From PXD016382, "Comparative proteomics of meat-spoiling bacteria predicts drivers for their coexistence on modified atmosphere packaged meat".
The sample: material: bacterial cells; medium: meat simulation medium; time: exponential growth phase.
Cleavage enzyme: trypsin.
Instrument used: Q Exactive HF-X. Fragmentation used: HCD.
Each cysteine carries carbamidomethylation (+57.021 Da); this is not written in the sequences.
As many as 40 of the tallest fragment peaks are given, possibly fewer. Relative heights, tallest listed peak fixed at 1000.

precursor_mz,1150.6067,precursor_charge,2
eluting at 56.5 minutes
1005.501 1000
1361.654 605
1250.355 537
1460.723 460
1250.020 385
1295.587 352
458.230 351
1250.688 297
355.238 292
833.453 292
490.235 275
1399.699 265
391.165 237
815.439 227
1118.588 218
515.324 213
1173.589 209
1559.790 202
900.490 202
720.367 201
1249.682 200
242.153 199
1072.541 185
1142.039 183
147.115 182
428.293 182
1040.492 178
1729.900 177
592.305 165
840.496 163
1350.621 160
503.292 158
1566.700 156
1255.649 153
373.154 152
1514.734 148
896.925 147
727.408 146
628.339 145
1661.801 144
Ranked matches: {"LSQEIGLVVGMTGDGVNDSPALK": 0.99}
Modified residues: none | Molecular formula: C98H166N26O35S | Theoretical neutral mass: 2299.1730 Da | Precursor mass error: +11.2 ppm | Share of listed intensity explained: 32% | Bond coverage: 12 of 22 | Protein match: P-type Ca(2+) transporter (RAK27_13130, A0AAW9K151) | Species: Carnobacterium maltaromaticum | Measured neutral mass: 2299.199 Da | Stretches of unproven order: L1-E4, G10-M11, G13-D14, G15-D18, P20-L22
Annotation: y14+ = 1361.654; y15+ = 1460.723; b4+ = 458.230; y5+ = 515.324; y12+ = 1173.589; y16+ = 1559.790; y9+ = 900.490; y11+ = 1072.541; y1+ = 147.115; y4+ = 428.293; y18+ = 1729.900; b8+ = 840.496; b6+ = 628.339